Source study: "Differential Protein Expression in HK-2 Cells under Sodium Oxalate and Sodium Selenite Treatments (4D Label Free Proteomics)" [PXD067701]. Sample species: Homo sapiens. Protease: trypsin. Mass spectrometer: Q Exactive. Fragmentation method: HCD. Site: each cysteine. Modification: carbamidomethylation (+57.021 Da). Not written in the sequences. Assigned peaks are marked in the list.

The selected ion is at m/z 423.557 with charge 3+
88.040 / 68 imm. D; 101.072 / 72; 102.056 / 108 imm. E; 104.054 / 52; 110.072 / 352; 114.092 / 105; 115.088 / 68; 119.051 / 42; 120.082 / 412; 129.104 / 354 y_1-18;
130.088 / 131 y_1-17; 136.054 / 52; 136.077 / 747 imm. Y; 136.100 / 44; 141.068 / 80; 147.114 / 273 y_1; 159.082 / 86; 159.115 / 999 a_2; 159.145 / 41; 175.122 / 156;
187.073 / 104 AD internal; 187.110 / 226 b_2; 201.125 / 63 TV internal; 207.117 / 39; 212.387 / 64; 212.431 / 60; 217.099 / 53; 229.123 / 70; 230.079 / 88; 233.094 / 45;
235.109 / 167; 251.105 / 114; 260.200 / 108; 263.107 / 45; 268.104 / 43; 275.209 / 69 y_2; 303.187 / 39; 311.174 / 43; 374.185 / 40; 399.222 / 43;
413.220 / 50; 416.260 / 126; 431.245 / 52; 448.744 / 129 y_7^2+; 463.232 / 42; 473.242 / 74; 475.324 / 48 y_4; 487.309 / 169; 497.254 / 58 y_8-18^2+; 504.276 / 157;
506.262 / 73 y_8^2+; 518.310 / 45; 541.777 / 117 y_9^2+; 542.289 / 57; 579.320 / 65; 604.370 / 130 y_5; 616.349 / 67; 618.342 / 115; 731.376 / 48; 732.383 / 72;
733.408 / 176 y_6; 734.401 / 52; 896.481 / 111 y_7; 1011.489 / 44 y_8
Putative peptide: SVADYEETVKK
Estimated probability: 99%
Formula: C55H89N13O21
Calculated mass: 1267.6296 Da
Backbone bonds with an ion: 8 of 10
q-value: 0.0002
Protein: Alpha-aminoadipic semialdehyde dehydrogenase (ALDH7A1, P49419)
Organism: Homo sapiens
Precursor neutral mass: 1267.649 Da
Residues whose order the peaks leave open: S1-V2, T8-V9